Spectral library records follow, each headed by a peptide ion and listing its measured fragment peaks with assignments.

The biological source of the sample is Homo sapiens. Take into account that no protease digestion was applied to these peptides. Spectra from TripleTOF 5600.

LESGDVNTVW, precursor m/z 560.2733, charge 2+
70.07 | 4.8
72.08 | 12.3 <Imm-V>
74.06 | 3.7 <Imm-T>
84.08 | 6.8
129.10 | 7.8
146.06 | 5.6
159.09 | 4.2 <Imm-W>
171.18 | 5.5
188.07 | 100.0
198.09 | 5.9
198.10 | 2.9
205.10 | 33.0 <y1+>
215.14 | 12.2 <a2+>
226.15 | 3.4
240.13 | 3.4
243.13 | 10.2 <b2+>
260.08 | 7.2
297.15 | 4.9 <int(VNT-H2O)>
315.16 | 4.1 <int(VNT)>
371.12 | 3.9
442.20 | 2.9
488.20 | 2.6
502.21 | 3.0 <b5+>
502.23 | 2.7 <y4-NH3+>
539.21 | 4.0
556.23 | 2.6
573.27 | 4.6
601.29 | 5.3 <b6+>
667.28 | 2.6
715.34 | 2.8 <b7+>
788.39 | 2.9
798.35 | 5.8
798.37 | 8.6 <b8-H2O+>
798.39 | 4.6
816.37 | 7.2 <b8+>
816.41 | 3.6
898.43 | 3.8 <b9-NH3+>
915.46 | 2.6 <b9+>
1119.66 | 4.6
1119.69 | 3.1
Estimated probability: 0.99

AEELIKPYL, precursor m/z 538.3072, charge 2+
86.10 | 57.7 <Imm-L/I>
102.06 | 30.9
129.11 | 29.9
139.13 | 17.3
173.09 | 100.0 <a2+>
173.10 | 15.6
201.08 | 39.4
201.09 | 51.3 <b2+>
201.09 | 39.4
215.14 | 28.8
233.13 | 21.0
242.20 | 17.0
243.13 | 58.8
330.13 | 66.1 <b3+>
330.14 | 31.3
371.20 | 16.4
392.22 | 76.7 <y3+>
502.30 | 30.6
520.30 | 21.9
520.31 | 87.7 <y4+>
520.33 | 39.4
521.23 | 21.9
521.25 | 18.1
633.38 | 23.5
633.38 | 23.5
746.47 | 35.3 <y6+>
783.41 | 51.6
857.54 | 16.0
875.50 | 16.3
875.51 | 22.0
875.52 | 21.2 <y7+>
875.54 | 54.2
875.55 | 38.5
885.42 | 64.7
944.50 | 17.1 <b8+>
962.48 | 17.2
1014.54 | 18.3
1075.56 | 35.5
1075.58 | 29.4
1075.59 | 18.2
Estimated probability: 0.99

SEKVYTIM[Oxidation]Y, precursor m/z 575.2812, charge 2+
84.08 | 21.5
86.10 | 28.8 <Imm-L/I>
129.10 | 39.2
136.08 | 33.5 <Imm-Y>
165.06 | 23.3
182.08 | 41.6 <y1+>
189.09 | 36.7 <a2+>
217.08 | 21.0 <b2+>
219.12 | 16.6
237.09 | 18.5
265.12 | 83.9 <y2-CH4SO+>
283.11 | 17.2
283.12 | 14.4
311.11 | 14.2 <y2-H2O+>
329.12 | 100.0 <y2+>
346.18 | 18.8 <b6-NH3++>
378.20 | 12.3 <y3-CH4SO+>
444.24 | 14.5
444.25 | 44.4 <b4+>
479.25 | 12.9 <y4-CH4SO+>
605.37 | 13.6
607.30 | 17.8 <b5+>
689.35 | 12.8
690.34 | 16.1 <b6-H2O+>
708.35 | 37.4 <b6+>
803.42 | 35.0 <b7-H2O+>
803.44 | 23.9
821.43 | 20.2
821.44 | 38.0 <b7+>
869.48 | 22.1 <y7-CH4SO+>
887.49 | 12.6
904.47 | 16.4
940.47 | 16.5
950.46 | 21.0 <b8-H2O+>
968.45 | 19.1
1067.53 | 13.3
1085.52 | 18.2
1085.56 | 39.6
1149.61 | 14.9
1149.63 | 39.3
Estimated probability: 0.99

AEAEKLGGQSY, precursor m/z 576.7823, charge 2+
110.07 | 12.3
165.05 | 15.3
167.12 | 13.6
173.09 | 48.5 <a2+>
182.08 | 17.1 <y1+>
201.09 | 55.2 <b2+>
269.11 | 39.0 <y2+>
339.20 | 16.4
425.17 | 13.2
479.27 | 15.4
522.64 | 19.6
546.29 | 11.9
554.29 | 25.1
568.27 | 12.0 <parent-NH3++>
570.91 | 14.0
624.31 | 12.2 <y6+>
659.27 | 22.6
666.30 | 12.0
682.36 | 16.6
684.39 | 16.6
719.30 | 18.9
752.40 | 34.6 <y7+>
758.41 | 12.1
766.49 | 15.0
771.37 | 12.8
883.52 | 28.9
934.44 | 13.7
952.48 | 100.0 <y9+>
953.47 | 13.6 <b10-H2O+>
988.47 | 13.8
989.48 | 13.8
1023.59 | 15.8
1281.68 | 18.1
1291.50 | 15.1
1319.78 | 20.3
1351.76 | 18.8
1511.76 | 16.1
1868.87 | 17.5
1874.44 | 11.6
2162.02 | 11.7
Estimated probability: 0.99